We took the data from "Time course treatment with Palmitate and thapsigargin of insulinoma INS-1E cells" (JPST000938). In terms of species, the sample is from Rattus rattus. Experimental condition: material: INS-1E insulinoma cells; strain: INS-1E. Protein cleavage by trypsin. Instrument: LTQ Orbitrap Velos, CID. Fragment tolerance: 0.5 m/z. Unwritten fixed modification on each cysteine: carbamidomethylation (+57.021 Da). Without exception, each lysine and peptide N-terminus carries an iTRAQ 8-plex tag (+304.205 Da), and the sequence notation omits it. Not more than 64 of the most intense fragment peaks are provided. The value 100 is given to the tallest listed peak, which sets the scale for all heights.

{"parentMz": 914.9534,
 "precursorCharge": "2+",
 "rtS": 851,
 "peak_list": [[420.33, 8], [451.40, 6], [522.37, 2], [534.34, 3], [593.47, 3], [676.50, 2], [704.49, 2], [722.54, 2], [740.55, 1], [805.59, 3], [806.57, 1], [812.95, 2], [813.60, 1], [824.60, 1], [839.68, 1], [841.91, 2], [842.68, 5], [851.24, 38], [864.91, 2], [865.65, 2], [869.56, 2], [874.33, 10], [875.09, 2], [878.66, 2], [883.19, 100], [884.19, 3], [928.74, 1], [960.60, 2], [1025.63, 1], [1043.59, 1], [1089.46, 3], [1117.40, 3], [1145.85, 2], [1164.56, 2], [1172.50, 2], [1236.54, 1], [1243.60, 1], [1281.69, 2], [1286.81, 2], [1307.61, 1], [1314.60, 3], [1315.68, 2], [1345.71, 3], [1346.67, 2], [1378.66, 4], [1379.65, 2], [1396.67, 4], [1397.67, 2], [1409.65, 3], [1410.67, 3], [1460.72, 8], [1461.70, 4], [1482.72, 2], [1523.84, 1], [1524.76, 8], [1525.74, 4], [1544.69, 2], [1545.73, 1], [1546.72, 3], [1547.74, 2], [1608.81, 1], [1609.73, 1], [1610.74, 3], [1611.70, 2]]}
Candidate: DNSTM[Oxidation]GYM[Oxidation]AAK (prob. 0.99)
PTMs: oxidation on M5 and oxidation on M8; Elemental formula: C62[13C]14H125N19[15N]2O26S2; Error: -1.9 ppm; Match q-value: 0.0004; Neutral mass: 1827.892 Da
Ion assignments:
m/z 451.40: y1
m/z 522.37: y2
m/z 1409.65: y10
m/z 420.33: b1
m/z 534.34: b2
m/z 1089.46: b7
m/z 1236.54: b8
m/z 1307.61: b9
m/z 1378.66: b10
m/z 1379.65: b10 M+1
m/z 1410.67: y10 M+1